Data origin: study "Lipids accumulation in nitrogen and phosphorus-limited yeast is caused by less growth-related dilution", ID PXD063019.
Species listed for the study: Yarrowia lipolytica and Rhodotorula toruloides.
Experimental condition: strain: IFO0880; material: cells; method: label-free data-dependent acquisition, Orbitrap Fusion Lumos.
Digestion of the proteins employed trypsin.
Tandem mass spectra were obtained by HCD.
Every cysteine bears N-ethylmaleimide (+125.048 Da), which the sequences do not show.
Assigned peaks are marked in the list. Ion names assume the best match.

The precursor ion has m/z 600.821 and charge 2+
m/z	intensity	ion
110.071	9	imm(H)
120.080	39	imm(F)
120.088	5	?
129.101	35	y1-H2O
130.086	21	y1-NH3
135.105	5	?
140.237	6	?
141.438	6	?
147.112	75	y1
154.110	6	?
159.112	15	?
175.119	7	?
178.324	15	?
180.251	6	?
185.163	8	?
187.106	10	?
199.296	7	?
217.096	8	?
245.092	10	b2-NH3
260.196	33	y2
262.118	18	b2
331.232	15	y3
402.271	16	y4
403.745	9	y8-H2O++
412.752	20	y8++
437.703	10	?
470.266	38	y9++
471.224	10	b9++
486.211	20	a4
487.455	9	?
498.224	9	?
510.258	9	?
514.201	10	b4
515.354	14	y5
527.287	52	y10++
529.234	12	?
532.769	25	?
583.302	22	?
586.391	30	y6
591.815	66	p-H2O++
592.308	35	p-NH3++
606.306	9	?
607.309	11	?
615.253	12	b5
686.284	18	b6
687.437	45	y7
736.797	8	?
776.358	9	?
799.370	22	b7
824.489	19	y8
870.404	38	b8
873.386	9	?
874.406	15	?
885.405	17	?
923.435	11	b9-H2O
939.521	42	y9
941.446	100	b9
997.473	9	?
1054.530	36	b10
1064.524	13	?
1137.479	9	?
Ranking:
1. FNDHTAIAAIK 0.99
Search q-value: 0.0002
Order taken from the database: none